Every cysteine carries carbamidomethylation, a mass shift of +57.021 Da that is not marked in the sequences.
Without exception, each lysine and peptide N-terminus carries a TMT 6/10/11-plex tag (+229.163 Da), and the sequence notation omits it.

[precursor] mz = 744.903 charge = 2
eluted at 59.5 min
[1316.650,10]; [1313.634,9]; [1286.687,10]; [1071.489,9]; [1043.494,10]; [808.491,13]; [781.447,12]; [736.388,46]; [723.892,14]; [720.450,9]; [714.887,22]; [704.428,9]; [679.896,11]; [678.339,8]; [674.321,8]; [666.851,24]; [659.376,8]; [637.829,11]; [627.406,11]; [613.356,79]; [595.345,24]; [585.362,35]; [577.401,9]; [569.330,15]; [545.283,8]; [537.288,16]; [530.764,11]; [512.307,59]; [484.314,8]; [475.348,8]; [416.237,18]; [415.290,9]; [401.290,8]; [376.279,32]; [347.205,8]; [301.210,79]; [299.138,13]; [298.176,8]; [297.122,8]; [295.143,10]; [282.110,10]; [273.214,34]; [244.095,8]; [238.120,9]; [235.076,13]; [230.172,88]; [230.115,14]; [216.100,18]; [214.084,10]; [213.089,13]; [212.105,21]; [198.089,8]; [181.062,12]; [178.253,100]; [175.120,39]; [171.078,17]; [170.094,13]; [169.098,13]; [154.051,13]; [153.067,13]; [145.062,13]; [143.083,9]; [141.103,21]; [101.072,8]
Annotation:
cleaved tag 230.172
b1 301.210
precursor-NH3++ 736.388
y1 175.120
a1 273.214
b2 416.237
y8++ 537.288
b7-NH3 1071.489
b4 674.321
y5 659.376
y3 401.290
b3 545.283
Top candidate: ADEEREEILR
Confidence: 99%
Runners-up: none close
Modifications: only the fixed ones; Share of listed intensity explained: 29%; From protein: Uncharacterized protein (Dhaf_3302, B8G2H0); Protein positions: 49-58; Organism: Desulfitobacterium hafniense; Measured neutral mass: 1487.791 Da

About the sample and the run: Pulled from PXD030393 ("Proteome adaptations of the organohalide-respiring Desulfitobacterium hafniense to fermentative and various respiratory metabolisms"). Organism(s): Desulfitobacterium hafniense DCB-2. Conditions of this sample: strain: DCB-2; material: cells; extract: OFF-Gel peptide fraction; fraction: 01. The proteins underwent trypsin digestion. Data were collected with HCD fragmentation on Orbitrap Fusion Lumos.